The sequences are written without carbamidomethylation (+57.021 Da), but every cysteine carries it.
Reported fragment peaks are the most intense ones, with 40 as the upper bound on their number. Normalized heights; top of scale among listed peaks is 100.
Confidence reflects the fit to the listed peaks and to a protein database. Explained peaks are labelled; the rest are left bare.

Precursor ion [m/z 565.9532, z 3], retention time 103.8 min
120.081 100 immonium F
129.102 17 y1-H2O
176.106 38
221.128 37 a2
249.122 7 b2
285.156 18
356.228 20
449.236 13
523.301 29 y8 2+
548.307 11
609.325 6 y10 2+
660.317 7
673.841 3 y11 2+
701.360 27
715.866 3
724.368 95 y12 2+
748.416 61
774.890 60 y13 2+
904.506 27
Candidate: FTTEGDLRRDINMK
Certainty: probable, 90%
Modifications: none; Theoretical neutral mass: 1694.8410 Da; Error: -1.9 ppm; Matched intensity: 61%; Bonds covered: 5 of 13; Taxon: Pseudomonas putida; Residues whose order the peaks leave open: G5-D6, L7-K14

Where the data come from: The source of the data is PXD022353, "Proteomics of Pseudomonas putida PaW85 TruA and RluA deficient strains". In terms of species, the sample is from Pseudomonas putida KT2440. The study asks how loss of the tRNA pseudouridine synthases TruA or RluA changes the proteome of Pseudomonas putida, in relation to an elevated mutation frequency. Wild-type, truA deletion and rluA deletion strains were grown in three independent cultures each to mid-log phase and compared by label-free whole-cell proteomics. Recorded for this sample: strain: PaW85 (KT2440 isogenic); material: whole cells; genotype: rluA deletion; medium: M9 glucose + casamino acids; time: mid-log phase. Digestion was done with trypsin. Instrument of acquisition: LTQ Orbitrap XL.